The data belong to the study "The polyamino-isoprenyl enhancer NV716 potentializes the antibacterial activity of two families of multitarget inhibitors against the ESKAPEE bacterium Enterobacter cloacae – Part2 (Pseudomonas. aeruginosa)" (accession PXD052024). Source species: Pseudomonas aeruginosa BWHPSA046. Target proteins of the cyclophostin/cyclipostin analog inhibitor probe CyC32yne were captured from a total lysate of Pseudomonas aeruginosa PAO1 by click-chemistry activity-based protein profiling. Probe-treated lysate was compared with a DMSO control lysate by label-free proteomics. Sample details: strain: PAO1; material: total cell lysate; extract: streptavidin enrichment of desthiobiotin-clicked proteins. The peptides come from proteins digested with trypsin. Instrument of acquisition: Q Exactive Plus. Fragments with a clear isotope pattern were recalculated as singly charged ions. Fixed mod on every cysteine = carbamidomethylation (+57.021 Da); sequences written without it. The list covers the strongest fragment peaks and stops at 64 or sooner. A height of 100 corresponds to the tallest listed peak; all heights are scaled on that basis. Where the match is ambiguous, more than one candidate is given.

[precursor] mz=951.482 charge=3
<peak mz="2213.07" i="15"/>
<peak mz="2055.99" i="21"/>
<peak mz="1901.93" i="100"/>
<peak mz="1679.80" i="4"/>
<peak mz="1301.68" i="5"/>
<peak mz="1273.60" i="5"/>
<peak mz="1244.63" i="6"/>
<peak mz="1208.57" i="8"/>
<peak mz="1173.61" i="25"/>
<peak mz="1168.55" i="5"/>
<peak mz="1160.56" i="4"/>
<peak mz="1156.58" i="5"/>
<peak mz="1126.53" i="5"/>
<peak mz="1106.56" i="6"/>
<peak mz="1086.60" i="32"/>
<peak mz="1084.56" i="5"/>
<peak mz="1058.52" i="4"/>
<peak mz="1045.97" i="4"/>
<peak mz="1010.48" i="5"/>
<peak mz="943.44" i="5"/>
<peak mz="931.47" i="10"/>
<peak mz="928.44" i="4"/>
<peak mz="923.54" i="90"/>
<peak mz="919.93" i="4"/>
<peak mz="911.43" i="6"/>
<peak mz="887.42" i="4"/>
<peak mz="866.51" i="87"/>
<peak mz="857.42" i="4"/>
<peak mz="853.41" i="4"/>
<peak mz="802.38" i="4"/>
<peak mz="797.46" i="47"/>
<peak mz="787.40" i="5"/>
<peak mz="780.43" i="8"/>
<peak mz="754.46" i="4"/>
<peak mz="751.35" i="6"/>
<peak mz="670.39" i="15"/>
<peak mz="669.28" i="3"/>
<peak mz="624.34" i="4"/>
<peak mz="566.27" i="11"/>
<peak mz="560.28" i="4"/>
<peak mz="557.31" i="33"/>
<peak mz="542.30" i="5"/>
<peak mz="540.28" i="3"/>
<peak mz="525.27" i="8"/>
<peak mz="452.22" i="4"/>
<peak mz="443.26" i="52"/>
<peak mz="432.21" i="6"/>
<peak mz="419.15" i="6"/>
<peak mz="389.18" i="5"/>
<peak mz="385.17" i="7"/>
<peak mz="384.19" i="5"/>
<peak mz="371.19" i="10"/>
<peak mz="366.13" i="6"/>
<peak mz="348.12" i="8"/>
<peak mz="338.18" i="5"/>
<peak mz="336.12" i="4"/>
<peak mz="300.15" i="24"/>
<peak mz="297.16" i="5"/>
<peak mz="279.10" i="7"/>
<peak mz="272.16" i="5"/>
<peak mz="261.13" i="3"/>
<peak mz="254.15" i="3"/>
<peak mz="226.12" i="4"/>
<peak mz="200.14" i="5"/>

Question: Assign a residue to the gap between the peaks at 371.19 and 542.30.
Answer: Gap 171.11: lysine (K) with carbamylation, residue mass 171.10.

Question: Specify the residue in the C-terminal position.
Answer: Lysine, written K.

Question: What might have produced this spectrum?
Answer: {"DALAK[Carbamyl]VRPGPWDDSGASYGPVINPQAK": "probable"}

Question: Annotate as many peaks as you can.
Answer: 200.14 [y2-H2O], 226.12 [int(PQ)], 254.15 [int(GPV)], 272.16 [a3], 297.16 [int(PQA)], 300.15 [b3], 371.19 [b4], 443.26 [y4], 525.27 [b5-NH3], 540.28 [y5-NH3], 542.30 [b5], 557.31 [y5], 624.34 [b6-NH3], 670.39 [y6], 780.43 [b7-NH3], 797.46 [b7], 866.51 [y8], 923.54 [y9], 1086.60 [y10], 1106.56 [y21++], 1156.58 [y11-NH3], 1173.61 [y11], 1301.68 [y13], 1679.80 [b16], 1901.93 [y18], 2055.99 [y20]

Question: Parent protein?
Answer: Methylmalonate-semialdehyde dehydrogenase [acylating] (mmsA, P28810), residues 303 to 329.